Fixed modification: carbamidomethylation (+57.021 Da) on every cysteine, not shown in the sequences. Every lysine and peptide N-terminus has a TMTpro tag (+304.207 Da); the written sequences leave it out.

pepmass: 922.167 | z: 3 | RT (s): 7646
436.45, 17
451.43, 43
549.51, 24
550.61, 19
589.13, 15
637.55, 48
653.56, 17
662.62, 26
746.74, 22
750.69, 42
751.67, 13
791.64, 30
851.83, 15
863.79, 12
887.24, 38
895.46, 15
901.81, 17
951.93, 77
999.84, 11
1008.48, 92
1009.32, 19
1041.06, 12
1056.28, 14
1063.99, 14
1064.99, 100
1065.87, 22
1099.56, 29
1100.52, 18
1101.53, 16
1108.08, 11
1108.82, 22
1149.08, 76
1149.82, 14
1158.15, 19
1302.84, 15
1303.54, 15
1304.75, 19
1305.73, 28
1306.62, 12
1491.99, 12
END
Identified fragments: 451.43 = y1, 589.13 = b7++ or y8++, 637.55 = y3, 653.56 = b8++, 746.74 = b9++, 750.69 = y4, 751.67 = y4 13C, 851.83 = b11++, 863.79 = y5, 887.24 = b12++, 951.93 = b13++, 1008.48 = b14++, 1064.99 = b15++, 1108.08 = b16++, 1305.73 = b8, 1306.62 = b8 13C
Sequences that fit:
* RNQDNEDEWPLAEILSVK [99%]
Mods: only the fixed ones
Chemical formula: C109[13C]14H196N28[15N]4O39
Intensity explained: 54%
From protein: Histone acetyltransferase KAT5 (KAT5, Q92993)
Taxon: Homo sapiens

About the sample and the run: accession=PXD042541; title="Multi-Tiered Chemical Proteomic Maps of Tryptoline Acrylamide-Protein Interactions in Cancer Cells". Sample from Homo sapiens. Sample details: strain: Ramos; material: cells. Peptides were produced with trypsin as the protease. Fragmentation type: CID. Expect fragment mass errors of up to 0.5 m/z.